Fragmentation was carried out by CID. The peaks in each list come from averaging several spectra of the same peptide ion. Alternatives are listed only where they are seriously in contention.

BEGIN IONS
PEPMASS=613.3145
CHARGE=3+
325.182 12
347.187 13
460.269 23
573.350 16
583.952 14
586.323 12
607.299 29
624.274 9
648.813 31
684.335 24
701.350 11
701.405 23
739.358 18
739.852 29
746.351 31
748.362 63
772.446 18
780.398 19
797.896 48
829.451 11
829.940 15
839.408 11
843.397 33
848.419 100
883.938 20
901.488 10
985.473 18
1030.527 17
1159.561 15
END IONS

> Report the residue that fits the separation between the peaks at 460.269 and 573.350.
A difference of 113.081 is observed; it matches leucine or isoleucine (L/I), residue mass 113.084.

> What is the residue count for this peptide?
A total of 17 residues.

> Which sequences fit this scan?
AATVQAHEEEAQILAEK
Certainty: very high, 99%

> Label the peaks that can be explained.
347.19 = y3, 460.27 = y4, 573.35 = y5, 701.41 = y6, 772.45 = y7, 901.49 = y8, 1030.53 = y9, 1159.56 = y10, 648.81 = y11++, 684.34 = y12++, 748.36 = y13++, 797.90 = y14++, 848.42 = y15++, 883.94 = y16++, 739.36 = y13-H2O++, 739.85 = y13-NH3++, 839.41 = y15-H2O++, 325.18 = b4-H2O, 624.27 = b12-H2O++, 607.30 = p-H2O+++

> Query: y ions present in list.
y3, y4, y5, y6, y7, y8, y9, y10, y11, y12, y13, y14, y15 and y16.

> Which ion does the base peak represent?
At m/z 848.419: y15++, corresponding to the last 15 residues (TVQAHEEEAQILAEK), charge 2+.